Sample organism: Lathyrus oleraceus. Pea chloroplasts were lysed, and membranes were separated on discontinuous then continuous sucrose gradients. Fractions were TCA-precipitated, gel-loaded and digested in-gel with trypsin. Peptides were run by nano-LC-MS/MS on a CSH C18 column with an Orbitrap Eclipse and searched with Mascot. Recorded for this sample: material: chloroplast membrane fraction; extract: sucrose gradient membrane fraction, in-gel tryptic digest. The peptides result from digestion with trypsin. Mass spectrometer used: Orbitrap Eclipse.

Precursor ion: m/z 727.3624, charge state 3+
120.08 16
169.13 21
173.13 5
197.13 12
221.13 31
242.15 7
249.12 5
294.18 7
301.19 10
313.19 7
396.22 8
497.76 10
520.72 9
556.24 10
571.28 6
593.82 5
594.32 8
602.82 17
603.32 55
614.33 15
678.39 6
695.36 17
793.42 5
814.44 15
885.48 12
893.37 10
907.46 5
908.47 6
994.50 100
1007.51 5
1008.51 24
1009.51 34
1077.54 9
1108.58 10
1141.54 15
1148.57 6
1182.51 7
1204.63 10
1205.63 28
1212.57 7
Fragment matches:
  301.19 y3 +PGK
  614.33 y6 +AQN
  814.44 y8 +SI
  885.48 y9 +A
  893.37 b8
  1182.51 b11 +FAA
  120.08 immonium F
Top hit: TATNM[+15.9949]TEQFAALASIAQNPGK
Assignment confidence: 90%
Runners-up: none close
Monoisotopic mass: 2179.0579 Da
Precursor error: +3.4 ppm
Cleavages seen: 6 of 20
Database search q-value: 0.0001
Source protein: Puromycin-sensitive aminopeptidase (KIW84_070865, A0A9D4ZV57)
Taxon: Pisum sativum
Precursor neutral mass: 2179.065 Da